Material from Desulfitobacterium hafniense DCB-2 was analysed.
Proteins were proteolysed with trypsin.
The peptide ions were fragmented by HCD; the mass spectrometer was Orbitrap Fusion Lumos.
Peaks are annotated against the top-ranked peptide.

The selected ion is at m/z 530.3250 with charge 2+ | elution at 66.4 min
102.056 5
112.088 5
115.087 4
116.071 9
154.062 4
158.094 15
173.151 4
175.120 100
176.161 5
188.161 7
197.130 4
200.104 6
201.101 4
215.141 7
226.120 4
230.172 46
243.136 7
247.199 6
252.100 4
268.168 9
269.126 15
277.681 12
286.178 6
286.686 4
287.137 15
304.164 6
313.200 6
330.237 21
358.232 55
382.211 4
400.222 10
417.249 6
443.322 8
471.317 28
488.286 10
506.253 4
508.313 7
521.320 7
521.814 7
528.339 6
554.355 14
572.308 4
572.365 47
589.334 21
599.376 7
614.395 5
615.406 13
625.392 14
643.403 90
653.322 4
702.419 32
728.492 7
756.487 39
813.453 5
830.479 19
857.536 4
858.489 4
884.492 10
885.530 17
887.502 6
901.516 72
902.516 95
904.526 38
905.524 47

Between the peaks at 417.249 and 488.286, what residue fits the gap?
Here the gap is 71.037, a match for alanine (A) with its residue mass of 71.037.

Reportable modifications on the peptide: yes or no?
Yes - a TMT 6/10/11-plex tag on the N-terminus.

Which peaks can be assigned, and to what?
y1+	175.120
b4+	643.403
b1+	358.232
b3+	572.365
tag ion	230.172
b5+	756.487
y6+	702.419
b2+	471.317
y5+	589.334
a1+	330.237
b6+	885.530
y2-NH3+	287.137
y1-NH3+	158.094
b4-H2O+	625.392
b3-H2O+	554.355
a4+	615.406
y4+	488.286
y3-NH3+	400.222
internal ITA-H2O	268.168
a2+	443.322
internal LE	243.136
a5+	728.492
prec-NH3++	521.814
prec-H2O++	521.320
internal IT	215.141
y2+	304.164
y3+	417.249
internal ITA	286.178
imm. R-NH3	112.088
imm. E	102.056
a6+	857.536
internal IT-H2O	197.130
y5-NH3+	572.308

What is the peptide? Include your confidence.
[+229.1629]-QITALER - 99%